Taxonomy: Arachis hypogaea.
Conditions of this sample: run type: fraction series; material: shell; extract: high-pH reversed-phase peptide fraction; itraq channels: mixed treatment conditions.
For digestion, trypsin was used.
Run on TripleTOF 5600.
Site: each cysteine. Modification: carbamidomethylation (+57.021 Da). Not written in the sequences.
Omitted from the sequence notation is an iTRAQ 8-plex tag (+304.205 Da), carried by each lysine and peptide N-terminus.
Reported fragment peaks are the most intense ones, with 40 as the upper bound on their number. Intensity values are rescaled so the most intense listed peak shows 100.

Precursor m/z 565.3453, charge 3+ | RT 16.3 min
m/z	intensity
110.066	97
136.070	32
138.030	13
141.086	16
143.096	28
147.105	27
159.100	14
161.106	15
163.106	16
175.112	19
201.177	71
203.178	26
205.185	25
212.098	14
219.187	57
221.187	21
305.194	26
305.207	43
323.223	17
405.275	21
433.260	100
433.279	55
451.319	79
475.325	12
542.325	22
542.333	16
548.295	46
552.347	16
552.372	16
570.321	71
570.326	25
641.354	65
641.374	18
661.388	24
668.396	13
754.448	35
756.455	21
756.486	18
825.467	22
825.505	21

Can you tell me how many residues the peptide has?
Number of residues: 10.

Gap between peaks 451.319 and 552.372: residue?
With a residue mass of 101.048, threonine (T) matches the gap of 101.053.

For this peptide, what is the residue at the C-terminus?
The residue is lysine (K).

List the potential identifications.
QHALAIGFTK
ID confidence: almost certain
Other candidates: none

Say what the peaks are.
451.319 [y1], 433.279 [b1], 754.448 [b4], 570.326 [b2], 756.455 [y4], 405.275 [a1], 641.374 [b3], 552.372 [y2], 542.333 [a2]

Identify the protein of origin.
PUA domain-containing protein (Ahy_A07g034161, A0A445CB39), residues 140 to 149.

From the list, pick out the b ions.
b1, b2, b3 and b4.

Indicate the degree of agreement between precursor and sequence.
The theoretical value, m/z 565.3452, yields a relative error of +0.2 ppm.